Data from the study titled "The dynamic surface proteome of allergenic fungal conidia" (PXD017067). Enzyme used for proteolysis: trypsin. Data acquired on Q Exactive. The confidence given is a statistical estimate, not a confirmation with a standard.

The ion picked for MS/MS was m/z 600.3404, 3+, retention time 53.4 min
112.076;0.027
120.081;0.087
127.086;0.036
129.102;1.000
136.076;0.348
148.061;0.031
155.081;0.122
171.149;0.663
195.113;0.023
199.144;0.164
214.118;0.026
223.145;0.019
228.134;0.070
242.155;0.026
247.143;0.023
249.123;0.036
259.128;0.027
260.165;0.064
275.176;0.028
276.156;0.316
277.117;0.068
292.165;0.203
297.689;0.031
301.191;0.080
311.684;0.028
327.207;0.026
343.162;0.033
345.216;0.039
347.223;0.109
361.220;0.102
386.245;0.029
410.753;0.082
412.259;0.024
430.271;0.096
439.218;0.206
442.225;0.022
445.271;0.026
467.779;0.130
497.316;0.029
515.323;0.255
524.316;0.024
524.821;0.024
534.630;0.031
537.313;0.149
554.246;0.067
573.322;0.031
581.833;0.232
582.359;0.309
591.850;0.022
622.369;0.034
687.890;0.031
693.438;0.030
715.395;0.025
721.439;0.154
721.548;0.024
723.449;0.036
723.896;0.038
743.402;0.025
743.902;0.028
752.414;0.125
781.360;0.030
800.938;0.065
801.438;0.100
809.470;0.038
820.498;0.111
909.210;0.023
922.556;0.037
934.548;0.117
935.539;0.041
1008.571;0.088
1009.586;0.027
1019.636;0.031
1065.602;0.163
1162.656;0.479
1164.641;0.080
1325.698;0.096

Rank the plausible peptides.
VVPGPTRLVVNLDYKE (confidence 99%)

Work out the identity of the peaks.
Imm-Y	136.076
y1	148.061
a2	171.149
b2	199.144
y2-NH3	259.128
y2	276.156
internal NLD	343.162
b8++	410.753
y3	439.218
y4	554.246
internal PGPTRL	622.369
y12-NH3++	715.395
y12++	723.896
y13-H2O++	743.402
y13-NH3++	743.902
y13++	752.414
y14++	800.938
y14++ isotope	801.438
b8	820.498

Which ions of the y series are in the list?
y1, y2, y3, y4, y12, y13 and y14.

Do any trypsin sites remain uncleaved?
n = 2; after R7 and K15.

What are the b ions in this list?
b2 and b8.